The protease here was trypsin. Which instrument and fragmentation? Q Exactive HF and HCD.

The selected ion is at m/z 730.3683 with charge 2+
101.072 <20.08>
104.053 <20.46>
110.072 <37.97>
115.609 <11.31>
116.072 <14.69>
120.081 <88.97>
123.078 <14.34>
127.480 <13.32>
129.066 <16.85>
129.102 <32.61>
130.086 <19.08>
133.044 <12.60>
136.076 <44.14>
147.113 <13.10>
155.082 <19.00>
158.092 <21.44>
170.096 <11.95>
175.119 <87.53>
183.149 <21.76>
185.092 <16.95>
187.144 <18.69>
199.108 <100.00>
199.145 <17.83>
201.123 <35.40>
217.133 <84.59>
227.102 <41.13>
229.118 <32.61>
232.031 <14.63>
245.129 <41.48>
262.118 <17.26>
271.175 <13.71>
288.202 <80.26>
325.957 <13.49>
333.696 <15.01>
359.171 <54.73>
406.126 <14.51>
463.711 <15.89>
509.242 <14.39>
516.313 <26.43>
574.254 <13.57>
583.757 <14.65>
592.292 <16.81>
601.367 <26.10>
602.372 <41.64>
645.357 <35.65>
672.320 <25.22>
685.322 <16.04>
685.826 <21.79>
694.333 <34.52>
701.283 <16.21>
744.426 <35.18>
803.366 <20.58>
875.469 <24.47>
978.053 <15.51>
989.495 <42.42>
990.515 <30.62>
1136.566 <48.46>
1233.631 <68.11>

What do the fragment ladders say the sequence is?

The precursor at m/z 730.3683 with charge 2+ has a neutral mass of 1458.722 Da.

Starting from water plus a proton (19.018), the y series reads from the C-terminus:
y1 175.119: +156.101 = R
y2 288.202: +113.083 = L/I
y4 516.313: +228.111 = tentatively D + L/I, or E + V, or M + P, order unknown
y5 645.357: +129.044 = E
y6 744.426: +99.069 = V
y7 875.469: +131.043 = M
y8 989.495: +114.026 = N
y9 1136.566: +147.071 = F
y10 1233.631: +97.065 = P
Going from the last y ion to the whole peptide (MH+): 226.10 = tentatively E + P, order unknown

Combined: (226.10 Da)PFNMVE(228.111 Da)LR. These steps give only the mass of each gap. Each L may be isoleucine.

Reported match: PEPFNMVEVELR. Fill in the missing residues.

Gap 226.10 -> PE (226.095)
Gap 228.111 -> VE (228.111)
Peptide mass: 1458.718 Da (calculated).

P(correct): 99%
Interpreted peaks:
| m/z | ion |
|---|---|
| 175.119 | y1 |
| 288.202 | y2 |
| 516.313 | y4 |
| 645.357 | y5 |
| 744.426 | y6 |
| 875.469 | y7 |
| 989.495 | y8 |
| 1136.566 | y9 |
| 1233.631 | y10 |
| 227.102 | b2 |
| 158.092 | y1-NH3 |
| 271.175 | y2-NH3 |
| 199.108 | a2 |
| 201.123 | int(VE-CO) |
| 217.133 | int(PF-CO) |
| 229.118 | int(VE) |
| 245.129 | int(PF) |
| 262.118 | int(FN) |
| 359.171 | int(PFN) |
| 104.053 | Imm-M |
| 120.081 | Imm-F |